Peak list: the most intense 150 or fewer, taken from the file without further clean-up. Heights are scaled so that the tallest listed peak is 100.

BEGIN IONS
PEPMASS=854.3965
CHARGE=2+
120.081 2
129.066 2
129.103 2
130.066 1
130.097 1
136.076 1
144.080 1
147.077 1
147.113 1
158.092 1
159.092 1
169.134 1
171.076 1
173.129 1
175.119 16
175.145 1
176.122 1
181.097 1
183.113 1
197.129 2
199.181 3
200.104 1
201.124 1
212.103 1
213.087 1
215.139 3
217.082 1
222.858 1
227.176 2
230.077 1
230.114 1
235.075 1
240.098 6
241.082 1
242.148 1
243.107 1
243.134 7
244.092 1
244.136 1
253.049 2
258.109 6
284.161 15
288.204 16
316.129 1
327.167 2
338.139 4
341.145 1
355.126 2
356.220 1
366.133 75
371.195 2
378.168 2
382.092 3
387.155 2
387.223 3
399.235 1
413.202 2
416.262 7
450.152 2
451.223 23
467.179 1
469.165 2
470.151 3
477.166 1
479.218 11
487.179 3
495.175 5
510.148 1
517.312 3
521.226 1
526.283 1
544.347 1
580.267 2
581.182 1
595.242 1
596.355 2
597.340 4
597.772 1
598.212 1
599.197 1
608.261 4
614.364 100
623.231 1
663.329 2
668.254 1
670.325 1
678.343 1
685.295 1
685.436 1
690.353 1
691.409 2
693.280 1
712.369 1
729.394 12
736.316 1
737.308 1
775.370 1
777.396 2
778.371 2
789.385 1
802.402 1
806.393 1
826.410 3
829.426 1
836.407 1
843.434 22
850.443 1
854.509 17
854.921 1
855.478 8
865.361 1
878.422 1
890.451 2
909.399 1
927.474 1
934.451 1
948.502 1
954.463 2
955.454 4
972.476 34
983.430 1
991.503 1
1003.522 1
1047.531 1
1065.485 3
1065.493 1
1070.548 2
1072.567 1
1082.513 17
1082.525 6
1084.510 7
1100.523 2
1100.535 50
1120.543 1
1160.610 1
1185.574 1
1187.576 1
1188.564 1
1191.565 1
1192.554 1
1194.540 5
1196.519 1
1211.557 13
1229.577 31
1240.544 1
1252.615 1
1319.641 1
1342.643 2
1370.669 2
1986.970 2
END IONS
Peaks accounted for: 175.119 y1 +R, 288.204 y2 +L, 416.262 y3 +Q, 517.312 y4 +T, 614.364 y5 +P, 729.394 y6 +D, 843.434 y7 +N, 972.476 y8 +E, 1100.535 y9 +Q, 1229.577 y10 +E, 253.049 b2 +TC[Trioxidation], 366.133 b3 +L, 479.218 b4 +L, 608.261 b5 +E, 736.316 b6 +Q, 865.361 b7 +E, 158.092 y1-NH3, 399.235 y3-NH3, 596.355 y5-H2O, 597.340 y5-NH3, 712.369 y6-NH3, 826.410 y7-NH3, 954.463 y8-H2O, 955.454 y8-NH3, 1082.525 y9-H2O, 1211.557 y10-H2O, 338.139 a3, 451.223 a4, 580.267 a5, 199.181 internal LL-CO, 212.103 internal TQ-H2O, 213.087 internal DP, 215.139 internal LE-CO, 227.176 internal LL, 230.077 internal ND, 230.114 internal TQ, 240.098 internal EQ-H2O, 242.148 internal QL, 243.134 internal LE, 244.092 internal EN, 258.109 internal EQ, 327.167 internal PTQ, 356.220 internal LLE, 371.195 internal LEQ, 378.168 internal C[Trioxidation]LL, 387.155 internal EQE, 487.179 internal QEND, 176.122 y1 isotope, 244.136 internal LE isotope
Sequences that fit:
- TC[Trioxidation]LLEQENDPTQLR, probability 0.90
Mods: trioxidation on C2
Error: +0.2 ppm
Matched intensity: 74%
Backbone bonds with an ion: 12 of 13
Protein's organism: Sordaria macrospora
Stretches of unproven order: T1-C2

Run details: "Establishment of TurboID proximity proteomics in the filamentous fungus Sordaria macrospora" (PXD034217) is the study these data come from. The origin of the sample is Sordaria macrospora. Experimental condition: material: mycelium; medium: Sordaria Westergaard's medium with 50 nM biotin and 40 mg/L arginine; time: 4 days growth; treatment: biotin boost 10 µM, 30 min; extract: biotin affinity purification (Strep-Tactin). Enzyme: trypsin. Instrument | Q Exactive HF. These are deconvoluted peaks, so an ion of higher charge, the precursor included, can appear at its 1+ m/z.